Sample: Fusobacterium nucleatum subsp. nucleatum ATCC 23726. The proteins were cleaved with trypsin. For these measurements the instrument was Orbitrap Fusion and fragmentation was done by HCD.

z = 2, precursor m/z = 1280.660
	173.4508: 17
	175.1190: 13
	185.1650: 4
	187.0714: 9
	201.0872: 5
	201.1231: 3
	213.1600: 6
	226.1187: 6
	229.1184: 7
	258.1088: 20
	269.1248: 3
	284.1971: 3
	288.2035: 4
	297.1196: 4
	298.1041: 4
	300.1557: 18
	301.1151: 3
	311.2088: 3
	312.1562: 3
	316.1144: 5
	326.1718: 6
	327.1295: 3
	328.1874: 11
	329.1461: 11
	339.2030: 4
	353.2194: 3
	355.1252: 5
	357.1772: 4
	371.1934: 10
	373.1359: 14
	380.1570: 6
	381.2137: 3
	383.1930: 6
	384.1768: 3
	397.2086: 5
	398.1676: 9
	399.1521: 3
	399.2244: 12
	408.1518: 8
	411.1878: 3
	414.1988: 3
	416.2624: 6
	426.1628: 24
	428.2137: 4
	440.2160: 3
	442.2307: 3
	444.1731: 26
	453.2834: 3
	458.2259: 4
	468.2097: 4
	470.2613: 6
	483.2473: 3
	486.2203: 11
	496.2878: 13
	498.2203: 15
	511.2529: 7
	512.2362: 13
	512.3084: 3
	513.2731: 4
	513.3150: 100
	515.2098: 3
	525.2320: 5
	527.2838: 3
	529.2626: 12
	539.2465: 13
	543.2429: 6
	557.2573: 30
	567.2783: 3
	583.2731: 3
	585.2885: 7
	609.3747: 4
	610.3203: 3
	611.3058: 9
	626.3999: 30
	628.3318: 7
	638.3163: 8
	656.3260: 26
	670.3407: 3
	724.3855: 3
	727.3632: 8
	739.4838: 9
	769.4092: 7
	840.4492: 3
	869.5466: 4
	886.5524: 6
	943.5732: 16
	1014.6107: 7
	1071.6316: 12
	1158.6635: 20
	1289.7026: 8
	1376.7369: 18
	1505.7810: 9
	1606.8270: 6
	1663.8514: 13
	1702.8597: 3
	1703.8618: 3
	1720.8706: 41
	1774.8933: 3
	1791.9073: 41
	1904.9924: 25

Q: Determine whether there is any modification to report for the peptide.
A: No, none.

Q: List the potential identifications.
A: AGEADLVIAGGTESMSGAGFILPGAIR (99%)

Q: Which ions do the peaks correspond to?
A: 175.1190 y1; 288.2035 y2; 416.2624 y4; 513.3150 y5; 626.3999 y6; 739.4838 y7; 886.5524 y8; 943.5732 y9; 1014.6107 y10; 1071.6316 y11; 1158.6635 y12; 1289.7026 y13; 1376.7369 y14; 1505.7810 y15; 1606.8270 y16; 1663.8514 y17; 1720.8706 y18; 1791.9073 y19; 1904.9924 y20; 258.1088 b3; 329.1461 b4; 444.1731 b5; 557.2573 b6; 656.3260 b7; 769.4092 b8; 840.4492 b9; 496.2878 y5-NH3; 609.3747 y6-NH3; 1702.8597 y18-H2O; 1774.8933 y19-NH3; 426.1628 b5-H2O; 539.2465 b6-H2O; 638.3163 b7-H2O; 529.2626 a6; 628.3318 a7; 185.1650 internal LV-CO; 187.0714 internal GE; 201.0872 internal EA; 201.1231 internal DL-CO; 213.1600 internal LV; 226.1187 internal PGA; 229.1184 internal DL; 284.1971 internal VIA; 298.1041 internal EAD-H2O; 300.1557 internal ADL; 316.1144 internal EAD; 328.1874 internal DLV; 339.2030 internal LPGA; 373.1359 internal GEAD; 399.2244 internal ADLV; 1703.8618 y18-H2O iso1

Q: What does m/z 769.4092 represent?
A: m/z 769.4092 is b8: the first 8 residues (AGEADLVI), charge 1+.

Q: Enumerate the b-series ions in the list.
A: b3, b4, b5, b6, b7, b8 and b9.

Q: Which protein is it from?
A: Acetyl-CoA C-acetyltransferase (atoB, D5RE94), residues 104 to 130.

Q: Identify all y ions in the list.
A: y1, y2, y4, y5, y6, y7, y8, y9, y10, y11, y12, y13, y14, y15, y16, y17, y18, y19 and y20.